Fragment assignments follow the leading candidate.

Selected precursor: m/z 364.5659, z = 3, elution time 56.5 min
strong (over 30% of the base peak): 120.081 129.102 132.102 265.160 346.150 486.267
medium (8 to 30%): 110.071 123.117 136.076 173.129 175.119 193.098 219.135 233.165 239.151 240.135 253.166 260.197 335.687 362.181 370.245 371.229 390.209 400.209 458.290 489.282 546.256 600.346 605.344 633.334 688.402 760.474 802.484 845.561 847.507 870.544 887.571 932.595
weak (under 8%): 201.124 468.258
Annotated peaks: 120.081 [imm. F], 132.102 [y1], 240.135 [b2-H2O], 219.135 [y2], 760.474 [b6], 201.124 [y2-H2O]
Top hit: KEKKVFISL [strong, 90%]
Chemical formula: C52H90N12O13
Calculated mass: 1090.6750 Da
Precursor mass error: +0.8 ppm
Cleavages seen: 3 of 8
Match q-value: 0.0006
Taxon: Homo sapiens
Precursor neutral mass: 1090.676 Da

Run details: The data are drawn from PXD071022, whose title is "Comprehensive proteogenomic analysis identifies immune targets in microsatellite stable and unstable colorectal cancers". Taxonomy: Homo sapiens. The sample: material: primary tumor tissue (large intestine); clinical group: colorectal adenocarcinoma; extract: HLA class I peptides (W6/32 immunoprecipitation). There was no protease digestion in this experiment. Data acquired on Orbitrap Ascend.